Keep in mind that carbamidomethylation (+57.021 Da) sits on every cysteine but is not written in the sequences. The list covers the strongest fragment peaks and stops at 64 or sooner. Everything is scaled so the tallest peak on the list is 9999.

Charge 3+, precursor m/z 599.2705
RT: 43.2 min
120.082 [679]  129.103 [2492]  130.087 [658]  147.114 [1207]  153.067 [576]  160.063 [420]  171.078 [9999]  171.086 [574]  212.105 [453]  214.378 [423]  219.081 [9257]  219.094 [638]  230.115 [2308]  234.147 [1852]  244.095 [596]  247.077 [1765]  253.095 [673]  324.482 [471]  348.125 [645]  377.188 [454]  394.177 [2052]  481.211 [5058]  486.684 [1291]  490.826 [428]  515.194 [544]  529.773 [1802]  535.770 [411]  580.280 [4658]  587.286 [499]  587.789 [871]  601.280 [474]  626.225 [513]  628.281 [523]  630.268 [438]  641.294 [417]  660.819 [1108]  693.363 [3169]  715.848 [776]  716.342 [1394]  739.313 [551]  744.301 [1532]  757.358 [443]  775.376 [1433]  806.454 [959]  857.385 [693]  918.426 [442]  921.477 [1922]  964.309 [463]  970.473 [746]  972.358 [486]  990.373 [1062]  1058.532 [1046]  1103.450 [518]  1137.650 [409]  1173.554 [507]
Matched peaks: y1 +K at 147.114, y2 +S at 234.147, y3 +C at 394.177, y4 +S at 481.211, y5 +V at 580.280, y6 +I at 693.363, y7 +I at 806.454, y8 +D at 921.477, y9 +H at 1058.532, y9^2 at 529.773, y10 +D at 1173.554, y10^2 at 587.286, y11^2 +F at 660.819, y13^2 +TQ at 775.376, b2 +DM at 247.077, b3 +T at 348.125, b8 at 990.373, b9 +I at 1103.450, y1-H2O at 129.103, y1-NH3 at 130.087, y12-H2O^2 at 715.848, y12-NH3^2 at 716.342, b8-H2O at 972.358, b8-H2O^2 at 486.684, a2 at 219.081, internal TQ-H2O at 212.105, internal TQ at 230.115, internal DH at 253.095, internal FDHD at 515.194, Imm-F at 120.082
Interpretation: DMTQFDHDIIVSCSK
Confidence: secure, 99%
PTMs: only the fixed ones; Precursor mass error: -1.1 ppm; Intensity explained: 69%; Cleavages seen: 13 of 14; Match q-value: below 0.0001

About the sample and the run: Digestion: trypsin. Peptides were fragmented with HCD and the spectra were recorded on Orbitrap Exploris 480.